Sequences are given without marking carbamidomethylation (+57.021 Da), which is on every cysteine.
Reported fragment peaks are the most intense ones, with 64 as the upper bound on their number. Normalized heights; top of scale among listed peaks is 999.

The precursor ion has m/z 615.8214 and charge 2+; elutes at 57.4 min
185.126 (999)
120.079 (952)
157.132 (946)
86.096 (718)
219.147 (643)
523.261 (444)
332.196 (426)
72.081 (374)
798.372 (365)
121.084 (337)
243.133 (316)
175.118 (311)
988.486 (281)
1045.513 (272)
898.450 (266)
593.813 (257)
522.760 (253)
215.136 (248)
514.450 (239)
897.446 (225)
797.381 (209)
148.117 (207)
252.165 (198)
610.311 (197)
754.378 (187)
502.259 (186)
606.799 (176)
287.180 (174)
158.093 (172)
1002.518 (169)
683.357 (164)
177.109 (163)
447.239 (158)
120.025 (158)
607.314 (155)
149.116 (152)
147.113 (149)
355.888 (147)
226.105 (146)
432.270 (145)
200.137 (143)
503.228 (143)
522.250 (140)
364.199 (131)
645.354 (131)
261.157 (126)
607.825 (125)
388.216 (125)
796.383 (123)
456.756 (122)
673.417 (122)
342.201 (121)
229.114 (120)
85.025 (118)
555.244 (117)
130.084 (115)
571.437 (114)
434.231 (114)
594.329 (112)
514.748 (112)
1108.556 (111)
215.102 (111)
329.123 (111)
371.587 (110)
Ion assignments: 72.081 is imm(V); 86.096 is imm(L/I); 158.093 is y1-NH3; 175.118 is y1; 215.136 is a2; 243.133 is b2; 606.799 is precursor-H2O++; 645.354 is y5; 796.383 is b7-H2O; 988.486 is y8
Possible peptides:
1. LEDDLVELER (85%)
Mods: none; Theoretical neutral mass: 1229.6139 Da; Matched intensity: 19%; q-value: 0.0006; Measured neutral mass: 1229.628 Da; Stretches of unproven order: L1-E2, D3-L5, V6-E9

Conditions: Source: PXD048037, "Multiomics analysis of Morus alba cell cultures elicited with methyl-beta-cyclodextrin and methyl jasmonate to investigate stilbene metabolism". This sample is of Morus alba origin. Conditions of this sample: material: suspension culture cells; extract: total protein, phenol extraction, tryptic digest. enzyme=trypsin. The mass spectrometer used was 6550 iFunnel Q-TOF LC/MS, with CID as the fragmentation method.